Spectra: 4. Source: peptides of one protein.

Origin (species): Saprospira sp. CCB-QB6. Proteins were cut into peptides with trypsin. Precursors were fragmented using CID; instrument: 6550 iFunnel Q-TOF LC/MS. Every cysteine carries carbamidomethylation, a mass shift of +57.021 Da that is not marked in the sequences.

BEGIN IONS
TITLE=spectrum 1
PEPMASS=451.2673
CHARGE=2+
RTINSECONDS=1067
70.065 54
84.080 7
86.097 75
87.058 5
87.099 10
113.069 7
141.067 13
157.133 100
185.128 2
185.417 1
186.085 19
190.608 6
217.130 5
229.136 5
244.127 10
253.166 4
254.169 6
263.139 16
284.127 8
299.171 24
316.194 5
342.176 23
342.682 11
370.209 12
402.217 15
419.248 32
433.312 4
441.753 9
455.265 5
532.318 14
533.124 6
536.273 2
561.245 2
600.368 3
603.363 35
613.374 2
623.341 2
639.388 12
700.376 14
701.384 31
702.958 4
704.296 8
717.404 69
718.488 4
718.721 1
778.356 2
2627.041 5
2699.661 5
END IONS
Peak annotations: y2 +PF (263.14), y3 +R (419.25), y4 +I (532.32), y5 +A (603.36), y6 +N (717.40), b2 +AI (185.13), b3 +N (299.17), b4 +A (370.21), b6 +IR (639.39), y3-NH3 (402.22), y6-NH3 (700.38), a2 (157.13), imm(P) (70.07), imm(L/I) (86.10), imm(L/I) 13C (87.10)
Sequences that fit:
* AINAIRPF [almost certain]

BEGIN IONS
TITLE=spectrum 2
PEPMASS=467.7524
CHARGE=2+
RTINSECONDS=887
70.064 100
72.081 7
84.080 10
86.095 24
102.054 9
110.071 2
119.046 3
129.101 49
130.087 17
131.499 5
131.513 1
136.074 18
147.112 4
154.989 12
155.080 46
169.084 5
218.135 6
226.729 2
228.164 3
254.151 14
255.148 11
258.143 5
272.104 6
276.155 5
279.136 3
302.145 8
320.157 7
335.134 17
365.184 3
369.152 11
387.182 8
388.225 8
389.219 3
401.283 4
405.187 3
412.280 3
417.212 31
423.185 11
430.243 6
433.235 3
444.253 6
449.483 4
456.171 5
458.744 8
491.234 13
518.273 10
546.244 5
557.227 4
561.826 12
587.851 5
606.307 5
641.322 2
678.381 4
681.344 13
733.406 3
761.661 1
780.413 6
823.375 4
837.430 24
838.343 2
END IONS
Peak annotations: y1 +K (147.11), y2 +E (276.16), y4 +IE (518.27), y5 +Y (681.34), y6 +V (780.41), y7 +G (837.43), b2 +PG (155.08), b3 +V (254.15), b4 +Y (417.21), y1-H2O (129.10), y1-NH3 (130.09), y2-H2O (258.14), y3-H2O (387.18), b6-H2O (641.32), a4 (389.22), parent-H2O++ (458.74), internal-GVY (320.16), imm(P) (70.06), imm(V) (72.08), imm(K-NH3) (84.08), imm(L/I) (86.10), imm(E) (102.05), imm(Y) (136.07)
Sequences that fit:
* PGVYIEEK [highly likely]

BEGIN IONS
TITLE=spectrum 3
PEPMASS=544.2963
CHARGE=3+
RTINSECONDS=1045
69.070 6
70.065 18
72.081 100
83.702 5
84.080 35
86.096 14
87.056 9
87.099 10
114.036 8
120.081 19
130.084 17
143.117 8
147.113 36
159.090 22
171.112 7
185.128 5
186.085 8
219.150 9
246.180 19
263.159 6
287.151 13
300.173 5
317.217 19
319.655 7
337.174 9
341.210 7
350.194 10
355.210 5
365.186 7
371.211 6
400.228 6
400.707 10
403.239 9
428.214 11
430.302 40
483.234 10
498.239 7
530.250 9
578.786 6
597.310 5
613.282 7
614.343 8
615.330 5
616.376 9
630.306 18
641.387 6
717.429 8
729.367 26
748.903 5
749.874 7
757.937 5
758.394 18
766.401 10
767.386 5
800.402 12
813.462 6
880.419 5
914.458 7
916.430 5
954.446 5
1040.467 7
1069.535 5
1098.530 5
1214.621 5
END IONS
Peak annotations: y1 +K (147.11), y2 +V (246.18), y3 +A (317.22), y4 +I (430.30), y5 +W (616.38), y6 +T (717.43), y13++ (766.40), b3 +VFR (403.24), b5 +PN (614.34), b6 +D (729.37), b6++ (365.19), b7 +A (800.40), b7++ (400.71), b8 +N (914.46), y1-NH3 (130.08), y7-H2O (813.46), b5-NH3 (597.31), a2 (219.15), internal-AV-CO (143.12), internal-AV (171.11), internal-IA (185.13), internal-AN (186.09), internal-WI (300.17), imm(P) (70.07), imm(V) (72.08), imm(K-NH3) (84.08), imm(L/I) (86.10), imm(N) (87.06), imm(F) (120.08), imm(W) (159.09)
Sequences that fit:
* VFRPNDANTWIAVK [almost certain]

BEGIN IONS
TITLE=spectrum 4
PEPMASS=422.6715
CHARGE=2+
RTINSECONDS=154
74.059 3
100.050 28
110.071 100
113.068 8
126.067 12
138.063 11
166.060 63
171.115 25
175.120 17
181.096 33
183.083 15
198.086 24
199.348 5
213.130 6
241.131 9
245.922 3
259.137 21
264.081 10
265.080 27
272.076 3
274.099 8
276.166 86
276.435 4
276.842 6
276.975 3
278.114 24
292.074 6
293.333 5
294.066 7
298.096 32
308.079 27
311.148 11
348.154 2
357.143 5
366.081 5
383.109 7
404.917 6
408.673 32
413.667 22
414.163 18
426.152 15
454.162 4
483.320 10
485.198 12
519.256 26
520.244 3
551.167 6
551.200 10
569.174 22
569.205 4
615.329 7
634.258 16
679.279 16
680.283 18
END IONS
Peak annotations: y1 +R (175.12), y2 +T (276.17), y5 +GAD (519.26), y6 +C (679.28), b1 +[+27.9949]-H (166.06), b3 +CG (383.11), b5 +AD (569.17), y2-NH3 (259.14), b2-H2O (308.08), b5-H2O (551.17), a2 (298.10), parent-H2O++ (413.67), parent-NH3++ (414.16), imm(T) (74.06), imm(H) (110.07)
Sequences that fit:
* [+27.9949]-HCGADTR [highly likely]

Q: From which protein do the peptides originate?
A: Phage tail sheath protein FI (SapgrDRAFT_0910, J0P5E8, Saprospira grandis).

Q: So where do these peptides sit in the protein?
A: PGVYIEEK (8-15), HCGADTR (167-173), AINAIRPF (360-367), VFRPNDANTWIAVK (411-424).

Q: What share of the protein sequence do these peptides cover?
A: Together they cover 37 out of 497 residues (7%).